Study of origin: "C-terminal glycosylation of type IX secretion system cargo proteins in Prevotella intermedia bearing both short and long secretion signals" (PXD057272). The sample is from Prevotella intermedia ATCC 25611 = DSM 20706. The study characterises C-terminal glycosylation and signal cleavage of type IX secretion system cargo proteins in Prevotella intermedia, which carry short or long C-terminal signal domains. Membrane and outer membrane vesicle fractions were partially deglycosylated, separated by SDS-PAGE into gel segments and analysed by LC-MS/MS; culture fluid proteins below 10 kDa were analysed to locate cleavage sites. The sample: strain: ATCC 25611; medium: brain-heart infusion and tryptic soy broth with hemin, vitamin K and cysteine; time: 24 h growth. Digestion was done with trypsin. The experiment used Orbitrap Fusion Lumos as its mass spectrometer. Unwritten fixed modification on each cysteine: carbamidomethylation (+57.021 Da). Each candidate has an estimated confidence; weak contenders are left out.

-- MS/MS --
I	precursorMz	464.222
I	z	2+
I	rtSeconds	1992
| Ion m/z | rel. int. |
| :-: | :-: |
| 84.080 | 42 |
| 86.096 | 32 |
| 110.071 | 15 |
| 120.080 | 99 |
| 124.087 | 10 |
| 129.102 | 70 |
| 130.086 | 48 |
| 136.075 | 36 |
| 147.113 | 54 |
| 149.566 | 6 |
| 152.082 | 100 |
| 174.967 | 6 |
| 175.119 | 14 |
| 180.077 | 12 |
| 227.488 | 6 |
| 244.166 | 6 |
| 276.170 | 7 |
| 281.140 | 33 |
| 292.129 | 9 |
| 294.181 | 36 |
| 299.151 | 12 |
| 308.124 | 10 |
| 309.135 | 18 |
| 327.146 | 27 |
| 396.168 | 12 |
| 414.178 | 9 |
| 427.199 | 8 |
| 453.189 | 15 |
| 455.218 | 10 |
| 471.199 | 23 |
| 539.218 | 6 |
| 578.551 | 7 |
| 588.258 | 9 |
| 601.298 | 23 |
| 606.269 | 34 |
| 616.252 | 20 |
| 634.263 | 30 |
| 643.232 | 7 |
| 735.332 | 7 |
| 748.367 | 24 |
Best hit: (ac)-HFSGYFK
Posterior probability: 0.90
Mods: acetylation on the N-terminus; Molecular formula: C46H58N10O11; Monoisotopic mass: 926.4287 Da; Matched intensity: 83%; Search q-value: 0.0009; Measured neutral mass: 926.429 Da
Peaks accounted for:
ion	m/z
y1 +K	147.113
y2 +F	294.181
y5 +SGY	601.298
y6 +F	748.367
b1 +(ac)-H	180.077
b2 +F	327.146
b3 +S	414.178
b4 +G	471.199
b5 +Y	634.263
y1-H2O	129.102
y1-NH3	130.086
y2-H2O	276.170
b2-H2O	309.135
b3-H2O	396.168
b4-H2O	453.189
b5-H2O	616.252
a1	152.082
a2	299.151
a5	606.269
precursor-H2O++	455.218
FSG internal	292.129
SGY internal	308.124
imm K-NH3	84.080
imm H	110.071
imm F	120.080
imm Y	136.075